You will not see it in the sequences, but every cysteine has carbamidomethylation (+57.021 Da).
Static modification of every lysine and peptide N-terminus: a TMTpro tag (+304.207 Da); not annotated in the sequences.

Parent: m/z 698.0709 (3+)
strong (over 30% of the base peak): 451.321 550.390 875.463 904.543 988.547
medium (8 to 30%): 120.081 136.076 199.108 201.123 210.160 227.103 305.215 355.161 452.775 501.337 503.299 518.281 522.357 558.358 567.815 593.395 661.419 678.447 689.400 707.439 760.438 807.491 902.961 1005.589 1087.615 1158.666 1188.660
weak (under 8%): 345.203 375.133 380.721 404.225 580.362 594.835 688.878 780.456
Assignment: PVGMADLVTPEQVK - near certain
Molecular formula: C81[13C]14H160N18[15N]4O27S; Calculated monoisotopic mass: 2091.1895 Da; Mass error: +0.7 ppm; Share of listed intensity explained: 79%; Backbone bonds with an ion: 12 of 13; Protein: Auxilin (Dnajc6, Q80TZ3); Location: 878-891; Taxon: Mus musculus; Residues whose order the peaks leave open: P1-V2
Peak assignments:
m/z 199.108: int. TP
m/z 201.123: int. VT
m/z 227.103: int. PE
m/z 305.215: tag ion
m/z 355.161: int. PEQ
m/z 375.133: int. GMAD
m/z 451.321: y1
m/z 452.775: y5(2+)
m/z 501.337: b2
m/z 503.299: y6(2+)
m/z 550.390: y2
m/z 558.358: b3
m/z 661.419: y3-NH3
m/z 678.447: y3
m/z 689.400: b4
m/z 760.438: b5
m/z 807.491: y4
m/z 875.463: b6
m/z 904.543: y5
m/z 988.547: b7
m/z 1005.589: y6
m/z 1087.615: b8
m/z 1188.660: b9

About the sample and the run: The material is from Mus musculus. Conditions of this sample: extract: streptavidin-enriched biotinylated proteins; fraction: fraction 6. The proteins were cleaved with trypsin. The fragmentation method was HCD.